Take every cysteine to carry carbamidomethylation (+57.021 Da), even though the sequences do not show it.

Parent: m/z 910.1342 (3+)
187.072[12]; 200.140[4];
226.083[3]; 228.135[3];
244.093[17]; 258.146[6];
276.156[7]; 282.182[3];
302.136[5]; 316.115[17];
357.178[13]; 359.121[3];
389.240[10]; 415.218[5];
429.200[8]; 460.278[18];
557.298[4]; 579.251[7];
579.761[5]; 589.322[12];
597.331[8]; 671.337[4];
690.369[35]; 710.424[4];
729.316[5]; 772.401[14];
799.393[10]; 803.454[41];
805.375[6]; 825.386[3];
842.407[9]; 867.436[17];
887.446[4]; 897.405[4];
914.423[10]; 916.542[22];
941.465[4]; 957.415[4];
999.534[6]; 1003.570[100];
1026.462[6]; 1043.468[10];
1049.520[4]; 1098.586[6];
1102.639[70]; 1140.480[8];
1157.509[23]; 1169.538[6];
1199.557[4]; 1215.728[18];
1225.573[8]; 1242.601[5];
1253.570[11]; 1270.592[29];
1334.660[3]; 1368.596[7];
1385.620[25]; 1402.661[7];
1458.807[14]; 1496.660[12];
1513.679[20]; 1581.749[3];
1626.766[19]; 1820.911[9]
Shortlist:
1. GEELKNQDENIDQLVSILTEALEK (99%)
Mods: none
Monoisotopic mass: 2727.3814 Da
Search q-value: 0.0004
Source protein: Uncharacterized protein (SMACR_05559, A0A8S8ZTV1)
Organism: Sordaria macrospora
Measured neutral mass: 2727.381 Da
Annotation: 276.156 y(2); 389.240 y(3); 460.278 y(4); 589.322 y(5); 690.369 y(6); 803.454 y(7); 916.542 y(8); 1003.570 y(9); 1102.639 y(10); 1215.728 y(11); 1458.807 y(13); 187.072 b(2); 316.115 b(3); 429.200 b(4); 557.298 b(5); 671.337 b(6); 799.393 b(7); 914.423 b(8); 1043.468 b(9); 1157.509 b(10); 1270.592 b(11); 1385.620 b(12); 1513.679 b(13); 1626.766 b(14); 258.146 y(2)-H2O; 897.405 b(8)-NH3; 1140.480 b(10)-NH3; 1253.570 b(11)-NH3; 1368.596 b(12)-NH3; 1496.660 b(13)-NH3; 805.375 b(14)-NH3(2+); 1242.601 a(11); 200.140 internal NI-CO; 228.135 internal NI; 244.093 internal QD; 302.136 internal TEA; 357.178 internal ENI; 359.121 internal DEN; 415.218 internal LTEA

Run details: In terms of species, the sample is from Sordaria macrospora. The study establishes TurboID-based proximity labeling (BioID) in the filamentous fungus Sordaria macrospora, using the STRIPAK complex interactor SCI1 as bait. Four biological replicates of a deletion strain complemented with SCI1-TurboID and four of a control strain expressing free TurboID were biotin-boosted, and biotinylated proteins were affinity-enriched and quantified label-free. Sample details: material: mycelium; medium: Sordaria Westergaard's medium with 50 nM biotin and 40 mg/L arginine; time: 4 days growth; treatment: biotin boost 10 µM, 30 min; extract: biotin affinity purification (Strep-Tactin). Enzymatic digestion was performed using trypsin. Source instrument: Q Exactive HF. Where isotope peaks gave a fragment's charge, it was converted to its singly charged m/z.